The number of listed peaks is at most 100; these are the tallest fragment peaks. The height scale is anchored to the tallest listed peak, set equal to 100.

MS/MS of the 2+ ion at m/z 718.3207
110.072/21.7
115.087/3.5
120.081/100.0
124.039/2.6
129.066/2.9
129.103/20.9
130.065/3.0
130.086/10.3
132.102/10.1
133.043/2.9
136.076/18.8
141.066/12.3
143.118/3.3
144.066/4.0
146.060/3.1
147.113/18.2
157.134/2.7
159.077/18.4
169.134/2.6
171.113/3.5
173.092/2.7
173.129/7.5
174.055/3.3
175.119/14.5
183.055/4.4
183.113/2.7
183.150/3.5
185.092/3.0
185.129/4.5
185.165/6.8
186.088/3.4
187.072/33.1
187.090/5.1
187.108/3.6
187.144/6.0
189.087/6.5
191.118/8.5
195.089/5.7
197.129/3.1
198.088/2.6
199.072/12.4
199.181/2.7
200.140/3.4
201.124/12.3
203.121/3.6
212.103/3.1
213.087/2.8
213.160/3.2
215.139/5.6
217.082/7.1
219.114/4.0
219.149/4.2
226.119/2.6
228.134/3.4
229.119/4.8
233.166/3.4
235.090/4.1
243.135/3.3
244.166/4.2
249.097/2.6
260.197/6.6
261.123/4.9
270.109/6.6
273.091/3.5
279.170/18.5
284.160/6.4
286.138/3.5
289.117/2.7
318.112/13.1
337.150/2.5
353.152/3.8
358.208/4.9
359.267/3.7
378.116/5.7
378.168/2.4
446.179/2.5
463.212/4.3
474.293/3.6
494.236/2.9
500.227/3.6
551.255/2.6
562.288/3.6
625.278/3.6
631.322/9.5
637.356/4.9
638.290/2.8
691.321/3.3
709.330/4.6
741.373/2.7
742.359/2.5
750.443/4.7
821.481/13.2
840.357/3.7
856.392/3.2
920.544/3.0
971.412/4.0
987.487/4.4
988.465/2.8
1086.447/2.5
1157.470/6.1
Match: GEMMDLQHGSAFL [99%]
Modifications: none
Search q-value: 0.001
From protein: L-lactate dehydrogenase (LOC118272480, A0A9R0EMB6)
Organism: Spodoptera frugiperda
Observed mass: 1434.627 Da
Cleavage: one end was not made by the enzyme
Residues whose order the peaks leave open: G1-E2, D5-Q7, H8-S10
Interpreted peaks:
  120.081 immonium F
  187.072 b2
  110.072 immonium H
  279.170 y2
  159.077 a2
  318.112 b3
  132.102 y1
  631.322 y6
  1157.470 b11
  378.116 internal MMD
  987.487 y9
  494.236 internal DLQH
  741.373 y7-H2O
  551.255 y10-NH3 2+
  742.359 y7-NH3
  1086.447 b10

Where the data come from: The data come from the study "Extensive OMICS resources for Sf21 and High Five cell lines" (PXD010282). The study covers Spodoptera frugiperda and Trichoplusia ni. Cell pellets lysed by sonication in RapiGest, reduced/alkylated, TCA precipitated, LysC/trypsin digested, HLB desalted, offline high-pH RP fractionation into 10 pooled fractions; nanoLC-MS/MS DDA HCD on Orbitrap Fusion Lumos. Recorded for this sample: strain: Sf21; material: cells; extract: tryptic peptides, high pH reversed-phase prefractionated; method: MaxQuant Andromeda peak list, HCD FTMS. Protein cleavage by trypsin. These are deconvoluted peaks, so an ion of higher charge, the precursor included, can appear at its 1+ m/z.